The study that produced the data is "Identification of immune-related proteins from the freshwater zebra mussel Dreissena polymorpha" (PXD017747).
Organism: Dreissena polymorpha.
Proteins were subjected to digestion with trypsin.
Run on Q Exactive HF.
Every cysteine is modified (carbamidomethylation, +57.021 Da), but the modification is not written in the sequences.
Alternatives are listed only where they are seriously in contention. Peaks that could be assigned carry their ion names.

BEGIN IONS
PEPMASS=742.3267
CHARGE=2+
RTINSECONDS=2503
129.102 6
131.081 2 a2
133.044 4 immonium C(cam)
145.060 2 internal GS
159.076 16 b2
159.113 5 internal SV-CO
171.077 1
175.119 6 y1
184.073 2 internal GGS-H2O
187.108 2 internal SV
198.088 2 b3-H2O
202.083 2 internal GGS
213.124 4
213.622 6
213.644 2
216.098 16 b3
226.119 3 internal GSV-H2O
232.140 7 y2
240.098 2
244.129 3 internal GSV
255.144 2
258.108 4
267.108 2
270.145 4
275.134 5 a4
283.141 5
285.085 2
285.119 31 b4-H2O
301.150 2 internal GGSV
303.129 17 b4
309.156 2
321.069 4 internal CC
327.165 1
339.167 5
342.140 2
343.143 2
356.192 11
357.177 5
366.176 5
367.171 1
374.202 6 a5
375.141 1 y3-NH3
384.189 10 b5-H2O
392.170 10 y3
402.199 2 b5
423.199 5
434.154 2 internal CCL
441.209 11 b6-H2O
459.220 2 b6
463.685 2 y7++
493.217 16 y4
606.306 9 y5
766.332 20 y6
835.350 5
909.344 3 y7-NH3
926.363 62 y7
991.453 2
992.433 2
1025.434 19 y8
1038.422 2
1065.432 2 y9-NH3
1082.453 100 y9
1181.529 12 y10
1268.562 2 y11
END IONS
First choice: TGGSVGVCCLTCGR (prob. 0.99)
Modifications: only the fixed ones
Formula: C56H98N20O21S3
Calculated monoisotopic mass: 1482.6378 Da
Mass error: +0.7 ppm
Matched intensity: 82%
Backbone bonds with an ion: 12 of 13
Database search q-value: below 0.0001
Source protein: Uncharacterized protein (DPMN_108061, A0A9D4K816)
Neutral mass: 1482.639 Da